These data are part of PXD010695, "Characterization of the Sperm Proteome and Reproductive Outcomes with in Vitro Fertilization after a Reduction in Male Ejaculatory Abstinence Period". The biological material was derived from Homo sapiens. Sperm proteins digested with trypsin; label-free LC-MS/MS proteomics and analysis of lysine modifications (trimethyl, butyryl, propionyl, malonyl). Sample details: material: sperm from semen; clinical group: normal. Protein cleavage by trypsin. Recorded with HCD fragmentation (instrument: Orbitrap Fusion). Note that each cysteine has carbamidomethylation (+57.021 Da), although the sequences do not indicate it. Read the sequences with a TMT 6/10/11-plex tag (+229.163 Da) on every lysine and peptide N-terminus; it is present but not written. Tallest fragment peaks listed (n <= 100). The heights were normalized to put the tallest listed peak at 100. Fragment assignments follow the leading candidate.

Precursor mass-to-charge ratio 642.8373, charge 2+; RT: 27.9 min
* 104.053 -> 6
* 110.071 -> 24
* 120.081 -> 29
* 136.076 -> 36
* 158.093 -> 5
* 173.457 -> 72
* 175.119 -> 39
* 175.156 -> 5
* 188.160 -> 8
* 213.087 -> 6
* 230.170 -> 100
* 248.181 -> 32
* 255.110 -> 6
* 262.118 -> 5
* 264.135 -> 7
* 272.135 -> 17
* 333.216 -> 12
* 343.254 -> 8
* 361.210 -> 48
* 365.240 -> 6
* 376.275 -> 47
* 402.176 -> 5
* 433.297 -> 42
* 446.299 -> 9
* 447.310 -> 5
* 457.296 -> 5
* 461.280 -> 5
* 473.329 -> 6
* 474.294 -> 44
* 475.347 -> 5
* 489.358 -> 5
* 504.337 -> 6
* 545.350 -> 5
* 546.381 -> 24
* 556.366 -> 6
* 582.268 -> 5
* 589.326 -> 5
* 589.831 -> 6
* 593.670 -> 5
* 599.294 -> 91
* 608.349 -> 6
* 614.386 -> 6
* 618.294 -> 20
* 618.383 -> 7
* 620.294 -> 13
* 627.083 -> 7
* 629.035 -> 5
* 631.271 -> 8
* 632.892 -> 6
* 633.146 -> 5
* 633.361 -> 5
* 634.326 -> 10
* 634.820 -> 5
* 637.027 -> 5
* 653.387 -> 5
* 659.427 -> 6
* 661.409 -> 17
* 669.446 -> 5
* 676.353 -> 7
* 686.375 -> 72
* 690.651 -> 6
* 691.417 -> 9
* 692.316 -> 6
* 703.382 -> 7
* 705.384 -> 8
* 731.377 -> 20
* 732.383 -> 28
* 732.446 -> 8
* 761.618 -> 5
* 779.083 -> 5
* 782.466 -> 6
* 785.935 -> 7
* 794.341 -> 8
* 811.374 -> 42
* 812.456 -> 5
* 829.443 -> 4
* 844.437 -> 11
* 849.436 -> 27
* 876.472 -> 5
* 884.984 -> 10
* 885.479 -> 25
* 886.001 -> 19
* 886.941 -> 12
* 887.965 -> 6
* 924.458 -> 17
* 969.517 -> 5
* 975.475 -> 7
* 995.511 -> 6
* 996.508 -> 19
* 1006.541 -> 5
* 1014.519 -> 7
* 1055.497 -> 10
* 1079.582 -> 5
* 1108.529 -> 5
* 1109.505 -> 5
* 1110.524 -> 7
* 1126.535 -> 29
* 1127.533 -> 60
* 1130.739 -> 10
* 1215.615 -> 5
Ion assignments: 230.170 cleaved tag, 599.294 y4, 686.375 b4, 361.210 b1, 474.294 b2, 811.374 y6, 175.119 y1, 136.076 Imm-Y, 120.081 Imm-F, 849.436 b5, 996.508 b6, 272.135 y2-NH3, 924.458 y7, 333.216 a1, 634.326 parent-NH3++, 446.299 a2, 794.341 y6-NH3, 104.053 Imm-M, 582.268 y4-NH3, 158.093 y1-NH3
Assignment: MLPDYFNR 0.98
Theoretical neutral mass: 1283.6535 Da
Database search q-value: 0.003
From protein: TBC1 domain family member 8B (TBC1D8B, Q0IIM8)
Location: 602-609
Taxon: Homo sapiens
Precursor neutral mass: 1283.660 Da
Residues the ladder does not order: P3-D4